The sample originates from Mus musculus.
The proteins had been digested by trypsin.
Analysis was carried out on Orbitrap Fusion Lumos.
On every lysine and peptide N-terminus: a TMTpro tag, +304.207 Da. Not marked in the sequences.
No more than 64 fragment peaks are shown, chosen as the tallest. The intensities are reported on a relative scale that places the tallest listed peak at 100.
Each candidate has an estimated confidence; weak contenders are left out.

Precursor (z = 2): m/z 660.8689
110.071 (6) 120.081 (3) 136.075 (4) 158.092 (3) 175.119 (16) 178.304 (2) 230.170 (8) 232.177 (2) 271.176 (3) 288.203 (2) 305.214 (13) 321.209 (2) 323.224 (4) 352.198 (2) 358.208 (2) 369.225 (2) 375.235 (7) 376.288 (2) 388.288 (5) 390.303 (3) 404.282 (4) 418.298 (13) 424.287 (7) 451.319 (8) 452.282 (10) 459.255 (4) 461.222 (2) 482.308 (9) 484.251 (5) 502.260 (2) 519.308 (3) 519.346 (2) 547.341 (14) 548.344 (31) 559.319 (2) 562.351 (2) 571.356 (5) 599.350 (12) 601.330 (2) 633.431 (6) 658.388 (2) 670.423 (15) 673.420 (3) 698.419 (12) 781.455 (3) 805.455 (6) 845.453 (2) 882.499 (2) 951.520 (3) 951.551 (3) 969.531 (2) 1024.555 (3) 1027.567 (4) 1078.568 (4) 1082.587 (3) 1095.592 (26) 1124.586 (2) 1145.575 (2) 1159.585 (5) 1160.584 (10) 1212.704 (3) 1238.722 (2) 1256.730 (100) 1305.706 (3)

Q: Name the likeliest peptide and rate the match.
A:
1. FFVM[Oxidation]TSLR - firm, 99%

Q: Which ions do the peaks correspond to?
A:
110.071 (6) [?] 120.081 (3) [immonium F] 136.075 (4) [?] 158.092 (3) [y1-NH3] 175.119 (16) [y1] 178.304 (2) [?] 230.170 (8) [?] 232.177 (2) [?] 271.176 (3) [y2-NH3] 288.203 (2) [y2] 305.214 (13) [tag ion] 321.209 (2) [?] 323.224 (4) [?] 352.198 (2) [?] 358.208 (2) [y3-NH3] 369.225 (2) [?] 375.235 (7) [y3] 376.288 (2) [?] 388.288 (5) [?] 390.303 (3) [?] 404.282 (4) [?] 418.298 (13) [?] 424.287 (7) [a1] 451.319 (8) [?] 452.282 (10) [b1] 459.255 (4) [y4-NH3] 461.222 (2) [?] 482.308 (9) [?] 484.251 (5) [?] 502.260 (2) [?] 519.308 (3) [?] 519.346 (2) [?] 547.341 (14) [?] 548.344 (31) [?] 559.319 (2) [y5-CH4SO] 562.351 (2) [?] 571.356 (5) [a2] 599.350 (12) [b2] 601.330 (2) [?] 633.431 (6) [?] 658.388 (2) [y6-CH4SO] 670.423 (15) [a3] 673.420 (3) [?] 698.419 (12) [b3] 781.455 (3) [b4-CH4SO] 805.455 (6) [y7-CH4SO] 845.453 (2) [b4] 882.499 (2) [b5-CH4SO] 951.520 (3) [?] 951.551 (3) [?] 969.531 (2) [b6-CH4SO] 1024.555 (3) [?] 1027.567 (4) [?] 1078.568 (4) [?] 1082.587 (3) [?] 1095.592 (26) [?] 1124.586 (2) [?] 1145.575 (2) [?] 1159.585 (5) [?] 1160.584 (10) [?] 1212.704 (3) [?] 1238.722 (2) [?] 1256.730 (100) [?] 1305.706 (3) [?]

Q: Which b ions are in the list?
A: b1, b2, b3 and b4.

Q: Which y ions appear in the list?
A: y1, y2 and y3.

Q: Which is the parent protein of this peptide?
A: Tricarboxylate transport protein, mitochondrial (Slc25a1, Q8JZU2), residues 199 to 206.

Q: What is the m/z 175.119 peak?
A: Peak m/z 175.119 -> y1: the last residue (R), charge 1+.